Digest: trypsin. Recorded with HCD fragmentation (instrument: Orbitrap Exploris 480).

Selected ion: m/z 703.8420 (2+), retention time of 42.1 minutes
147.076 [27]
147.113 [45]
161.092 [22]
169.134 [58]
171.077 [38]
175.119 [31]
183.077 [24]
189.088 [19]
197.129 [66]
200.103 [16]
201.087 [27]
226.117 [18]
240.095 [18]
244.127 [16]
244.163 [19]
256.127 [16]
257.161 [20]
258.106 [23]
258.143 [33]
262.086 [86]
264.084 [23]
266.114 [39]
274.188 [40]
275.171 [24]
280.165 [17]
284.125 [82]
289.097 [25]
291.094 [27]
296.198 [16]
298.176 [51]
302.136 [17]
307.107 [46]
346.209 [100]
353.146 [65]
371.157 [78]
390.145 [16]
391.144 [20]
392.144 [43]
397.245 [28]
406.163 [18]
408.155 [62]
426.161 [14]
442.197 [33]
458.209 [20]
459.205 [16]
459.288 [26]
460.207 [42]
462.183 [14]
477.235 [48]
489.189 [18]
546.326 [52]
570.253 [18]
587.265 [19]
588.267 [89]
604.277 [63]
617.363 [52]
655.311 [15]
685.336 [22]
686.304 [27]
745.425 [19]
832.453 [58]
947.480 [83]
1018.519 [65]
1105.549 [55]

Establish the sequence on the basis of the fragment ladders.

The precursor at m/z 703.8420 with charge 2+ has a neutral mass of 1405.669 Da.

y ions in order from the C-terminus, measured from water plus a proton (19.018):
y1 147.113: +128.095 = K
y2 275.171: +128.058 = Q
y3 346.209: +71.038 = A
y4 459.288: +113.079 = L/I
y5 546.326: +87.038 = S
y6 617.363: +71.037 = A
y7 745.425: +128.062 = Q
y8 832.453: +87.028 = S
y9 947.480: +115.027 = D
y10 1018.519: +71.039 = A
y11 1105.549: +87.030 = S
The whole peptide (MH+) lies 301.13 above the last y ion, matching unidentified residues

The b series is read from the N-terminus and starts from a proton (1.007):
b2 201.087: +200.080 = a gap that fits A + E (order open)
b3 302.136: +101.049 = T
b5 460.207: +158.071 = a gap that fits A + S, or G + T (order open)

The steps fix {200.080}TSADSQASLAQK, where a mass stands for residues that they leave open. I and L are not distinguished.

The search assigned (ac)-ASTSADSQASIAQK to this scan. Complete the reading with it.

200.080 Da is (ac)-AS, whose residues add up to 200.080.
The peptide's calculated mass is 1405.669 Da.

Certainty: 99%
Interpreted peaks: 147.113: y1, 183.077: b2-H2O, 201.087: b2, 257.161: y2-H2O, 258.143: y2-NH3, 275.171: y2, 284.125: b3-H2O, 302.136: b3, 346.209: y3, 371.157: b4-H2O, 442.197: b5-H2O, 459.288: y4, 460.207: b5, 546.326: y5, 617.363: y6, 745.425: y7, 832.453: y8, 947.480: y9, 1018.519: y10, 1105.549: y11